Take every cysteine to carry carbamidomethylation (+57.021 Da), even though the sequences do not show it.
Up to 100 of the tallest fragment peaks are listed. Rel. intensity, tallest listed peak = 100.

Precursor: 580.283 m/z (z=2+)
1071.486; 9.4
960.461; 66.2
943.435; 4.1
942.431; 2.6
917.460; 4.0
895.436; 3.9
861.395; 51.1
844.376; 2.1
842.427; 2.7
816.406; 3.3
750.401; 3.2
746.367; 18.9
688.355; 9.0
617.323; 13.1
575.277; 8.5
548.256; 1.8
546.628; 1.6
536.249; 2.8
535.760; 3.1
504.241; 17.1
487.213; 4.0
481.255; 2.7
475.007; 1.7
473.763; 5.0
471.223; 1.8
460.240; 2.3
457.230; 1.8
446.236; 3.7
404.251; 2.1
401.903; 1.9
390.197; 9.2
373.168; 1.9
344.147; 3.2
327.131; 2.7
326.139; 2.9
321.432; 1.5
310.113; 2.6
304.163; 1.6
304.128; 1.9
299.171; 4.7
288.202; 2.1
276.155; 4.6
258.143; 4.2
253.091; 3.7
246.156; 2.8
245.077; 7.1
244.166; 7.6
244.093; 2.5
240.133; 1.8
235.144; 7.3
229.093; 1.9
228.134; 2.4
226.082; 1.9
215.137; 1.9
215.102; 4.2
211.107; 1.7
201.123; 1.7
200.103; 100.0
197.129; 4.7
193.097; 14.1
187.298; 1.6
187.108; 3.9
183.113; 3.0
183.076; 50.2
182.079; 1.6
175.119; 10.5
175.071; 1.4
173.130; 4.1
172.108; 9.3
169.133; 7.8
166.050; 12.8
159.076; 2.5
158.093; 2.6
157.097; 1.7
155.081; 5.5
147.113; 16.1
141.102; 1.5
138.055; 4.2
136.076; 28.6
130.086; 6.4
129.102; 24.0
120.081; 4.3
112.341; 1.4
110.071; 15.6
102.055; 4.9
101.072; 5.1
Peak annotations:
147.11: y1
276.16: y2
390.20: y3
504.24: y4
617.32: y5
746.37: y6
861.40: y7
960.46: y8
200.10: b2
299.17: b3
129.10: y1-H2O
130.09: y1-NH3
258.14: y2-H2O
373.17: y3-NH3
487.21: y4-NH3
943.44: y8-NH3
1071.49: y9-NH3
535.76: y9-H2O++
536.25: y9-NH3++
183.08: b2-NH3
172.11: a2
187.11: int. VD-CO
215.10: int. VD
226.08: int. NE-H2O
228.13: int. QV
229.09: int. NN
244.09: int. NE
245.08: int. DE
344.15: int. VDE
457.23: int. VDEL
101.07: imm(Q)
102.06: imm(E)
Ranked matches:
  AQVDELNNEK (0.99)
Chemical formula: C47H78N14O20 | Calculated monoisotopic mass: 1158.5517 Da | Backbone bonds with an ion: 8 of 9 | Protein: Internexin neuronal intermediate filament protein, alpha a (inaa, A2ATX5) | Position in protein: 152-161 | Species: Danio rerio | Neutral mass: 1158.551 Da | Order not shown by the fragments: A1-Q2

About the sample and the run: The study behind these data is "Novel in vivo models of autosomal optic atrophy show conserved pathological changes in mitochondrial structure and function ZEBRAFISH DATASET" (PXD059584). Sample: Danio rerio. Conditions of this sample: material: larval heads. The proteins were cleaved with trypsin. The peptides were measured on Q Exactive. Multiply charged fragments may be listed at their singly charged m/z, since the data were charge-deconvoluted.